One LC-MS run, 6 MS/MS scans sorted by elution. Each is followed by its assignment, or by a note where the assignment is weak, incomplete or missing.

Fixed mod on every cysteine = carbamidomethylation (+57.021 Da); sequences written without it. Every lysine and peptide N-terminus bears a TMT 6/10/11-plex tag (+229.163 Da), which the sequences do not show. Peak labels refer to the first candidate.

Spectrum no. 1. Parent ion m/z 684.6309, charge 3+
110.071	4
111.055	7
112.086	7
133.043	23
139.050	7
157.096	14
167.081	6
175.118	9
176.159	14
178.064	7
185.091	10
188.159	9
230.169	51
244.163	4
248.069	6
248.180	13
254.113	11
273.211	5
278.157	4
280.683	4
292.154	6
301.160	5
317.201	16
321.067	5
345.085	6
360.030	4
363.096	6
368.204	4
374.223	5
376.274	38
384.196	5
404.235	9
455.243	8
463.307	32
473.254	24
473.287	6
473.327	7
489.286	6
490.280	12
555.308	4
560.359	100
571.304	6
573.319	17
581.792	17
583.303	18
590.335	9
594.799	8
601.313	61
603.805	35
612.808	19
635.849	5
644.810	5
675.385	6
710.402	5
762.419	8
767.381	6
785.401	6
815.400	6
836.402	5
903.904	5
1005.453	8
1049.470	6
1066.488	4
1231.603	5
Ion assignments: 376.274 y1 | 463.307 y2 | 560.359 y3 | 280.683 y3^2+ | 675.385 y4 | 762.419 y5 | 317.201 b1 | 404.235 b2 | 473.254 b3-98 | 601.313 b4-98 | 785.401 b6-98 | 345.085 internal-CSD-18 | 363.096 internal-CSD | 133.043 imm(C(cam)) | 230.169 whole tag
Putative peptide: SSS[Phospho]QPSSCCSDPSK
Confidence in the match: 95%
Chemical formula: C72[13C]8H133N20[15N]2O34PS2

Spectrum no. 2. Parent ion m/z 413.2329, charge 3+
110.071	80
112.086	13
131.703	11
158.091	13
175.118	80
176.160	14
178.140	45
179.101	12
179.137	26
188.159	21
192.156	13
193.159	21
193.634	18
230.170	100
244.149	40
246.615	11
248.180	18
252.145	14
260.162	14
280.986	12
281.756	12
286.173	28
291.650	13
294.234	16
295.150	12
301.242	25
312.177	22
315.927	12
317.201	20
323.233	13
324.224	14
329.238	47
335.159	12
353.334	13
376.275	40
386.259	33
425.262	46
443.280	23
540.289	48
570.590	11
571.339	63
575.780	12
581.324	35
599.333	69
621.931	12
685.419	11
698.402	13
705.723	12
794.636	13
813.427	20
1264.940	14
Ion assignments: 175.118 y1 | 312.177 y2 | 425.262 y3 | 540.289 y4 | 329.238 b1 | 386.259 b2 | 443.280 b3 | 599.333 b5 | 698.402 b6 | 813.427 b7 | 158.091 y1-17 | 295.150 y2-17 | 581.324 b5-18 | 301.242 a1 | 571.339 a5 | 110.071 imm(H) | 112.086 imm(R-17) | 230.170 whole tag
Putative peptide: VGGS[Dehydrated]SVDLHR
Confidence in the match: 45%
Other candidates: VGGSS[Dehydrated]VDLHR (prob. 45%)
Positional isomers that this scan does not fully resolve.

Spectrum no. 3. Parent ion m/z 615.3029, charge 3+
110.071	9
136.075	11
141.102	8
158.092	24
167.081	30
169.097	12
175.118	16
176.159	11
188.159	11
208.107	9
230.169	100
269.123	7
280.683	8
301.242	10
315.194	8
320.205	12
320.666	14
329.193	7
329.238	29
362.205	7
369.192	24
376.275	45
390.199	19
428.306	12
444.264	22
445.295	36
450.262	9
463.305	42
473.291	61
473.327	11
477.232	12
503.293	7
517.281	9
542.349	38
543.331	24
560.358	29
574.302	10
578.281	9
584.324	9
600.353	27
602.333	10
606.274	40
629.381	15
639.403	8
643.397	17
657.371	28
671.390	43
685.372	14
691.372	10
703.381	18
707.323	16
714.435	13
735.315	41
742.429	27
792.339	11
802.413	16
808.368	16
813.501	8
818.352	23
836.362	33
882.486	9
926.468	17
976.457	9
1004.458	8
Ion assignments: 376.275 y1 | 463.305 y2 | 560.358 y3 | 280.683 y3^2+ | 390.199 b1 | 477.232 b2 | 606.274 b3 | 735.315 b4 | 836.362 b5 | 1004.458 b7 | 445.295 y2-18 | 542.349 y3-18 | 543.331 y3-17 | 629.381 y4-98 | 315.194 y4-98^2+ | 813.501 y6-98 | 818.352 b5-18 | 362.205 a1 | 578.281 a3 | 707.323 a4 | 808.368 a5 | 976.457 a7 | 230.169 whole tag
Putative peptide: CSEETPAIS[Phospho]PSK
Confidence in the match: 99%
Chemical formula: C69[13C]8H129N16[15N]2O29PS

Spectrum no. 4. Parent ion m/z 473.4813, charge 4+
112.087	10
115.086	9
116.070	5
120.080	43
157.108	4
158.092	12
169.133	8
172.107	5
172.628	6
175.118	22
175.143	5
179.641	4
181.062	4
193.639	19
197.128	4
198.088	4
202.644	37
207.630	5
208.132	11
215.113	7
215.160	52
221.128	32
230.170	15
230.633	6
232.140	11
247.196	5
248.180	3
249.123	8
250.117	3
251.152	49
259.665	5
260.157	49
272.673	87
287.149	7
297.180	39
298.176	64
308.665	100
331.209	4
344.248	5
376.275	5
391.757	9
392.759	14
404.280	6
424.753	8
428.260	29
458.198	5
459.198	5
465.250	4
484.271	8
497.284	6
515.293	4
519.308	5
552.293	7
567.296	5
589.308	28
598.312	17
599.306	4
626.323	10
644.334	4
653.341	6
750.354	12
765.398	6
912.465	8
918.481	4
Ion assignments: 175.118 y1 | 232.140 y2 | 331.209 y3 | 428.260 y4 | 515.293 y5 | 644.334 y6 | 193.639 b1^2+ | 251.152 b2^2+ | 308.665 b3^2+ | 157.108 y1-18 | 158.092 y1-17 | 215.113 y2-17 | 497.284 y5-18 | 626.323 y6-18 | 465.250 y8-18^2+ | 589.308 y10-98^2+ | 484.271 b2-17 | 598.312 b3-18 | 112.087 imm(R-17) | 120.080 imm(F) | 230.170 whole tag
Putative peptide: RDN[Deamidated]T[Phospho]FFRESPVGR
Confidence in the match: 85%
Chemical formula: C76[13C]4H125N23[15N]O27P

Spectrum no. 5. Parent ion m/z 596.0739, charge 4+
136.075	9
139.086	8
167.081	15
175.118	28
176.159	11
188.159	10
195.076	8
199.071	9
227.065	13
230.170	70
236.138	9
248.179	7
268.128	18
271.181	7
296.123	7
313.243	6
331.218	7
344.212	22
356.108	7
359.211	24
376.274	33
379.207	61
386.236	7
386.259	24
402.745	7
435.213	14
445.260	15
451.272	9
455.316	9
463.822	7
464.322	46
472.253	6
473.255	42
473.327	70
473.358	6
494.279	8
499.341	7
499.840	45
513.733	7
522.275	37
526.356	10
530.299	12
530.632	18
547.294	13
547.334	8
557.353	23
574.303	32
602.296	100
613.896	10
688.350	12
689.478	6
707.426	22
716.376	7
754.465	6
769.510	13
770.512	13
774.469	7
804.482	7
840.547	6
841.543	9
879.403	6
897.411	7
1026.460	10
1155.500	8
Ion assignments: 376.274 y1 | 473.327 y2 | 464.322 y4^2+ | 499.840 y5^2+ | 557.353 y6^2+ | 613.896 y7^2+ | 344.212 b1 | 473.255 b2 | 602.296 b3 | 897.411 b6 | 1026.460 b7 | 1155.500 b8 | 455.316 y2-18 | 879.403 b6-18 | 445.260 a2 | 574.303 a3 | 139.086 internal-PS[Dehydrated]-28 | 167.081 internal-PS[Dehydrated] | 199.071 internal-S[Dehydrated]E | 296.123 internal-EPS[Dehydrated] | 526.356 internal-APK | 230.170 whole tag
Putative peptide: NEEPS[Dehydrated]EEEIDAPKPK
Confidence in the match: 80%
Other candidates: NEEPSE[Dehydrated]EEIDAPKPK (prob. 5%)
Positional isomers that this scan does not fully resolve.

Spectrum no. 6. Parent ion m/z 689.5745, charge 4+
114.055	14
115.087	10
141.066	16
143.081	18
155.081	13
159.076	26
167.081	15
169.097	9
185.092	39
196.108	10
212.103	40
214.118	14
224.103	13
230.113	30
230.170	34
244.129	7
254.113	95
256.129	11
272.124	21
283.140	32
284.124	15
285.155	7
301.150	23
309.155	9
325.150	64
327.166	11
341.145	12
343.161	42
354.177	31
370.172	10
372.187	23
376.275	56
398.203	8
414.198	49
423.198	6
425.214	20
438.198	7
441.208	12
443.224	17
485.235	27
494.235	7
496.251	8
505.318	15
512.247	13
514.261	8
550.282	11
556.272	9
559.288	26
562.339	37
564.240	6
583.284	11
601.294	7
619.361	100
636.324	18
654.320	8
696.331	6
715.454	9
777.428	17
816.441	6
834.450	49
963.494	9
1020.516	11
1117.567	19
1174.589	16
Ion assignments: 376.275 y1 | 505.318 y2 | 562.339 y3 | 550.282 y8^2+ | 230.170 whole tag
Putative peptide: DIEPGDEVTCFYGEGFFGEK picked at isotope +1
Confidence in the match: 60%

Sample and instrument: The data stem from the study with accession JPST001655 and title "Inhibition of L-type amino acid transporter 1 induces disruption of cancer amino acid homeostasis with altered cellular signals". The sample comes from Homo sapiens. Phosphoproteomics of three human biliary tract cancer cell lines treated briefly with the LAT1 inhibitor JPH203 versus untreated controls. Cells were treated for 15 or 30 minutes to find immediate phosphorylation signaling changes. Experimental condition: material: biliary tract cancer cells; strain: KKU-055; time: 30 min; extract: Fe(III)-IMAC phosphopeptide enrichment. Proteins were subjected to digestion with trypsin. Spectra from Q Exactive.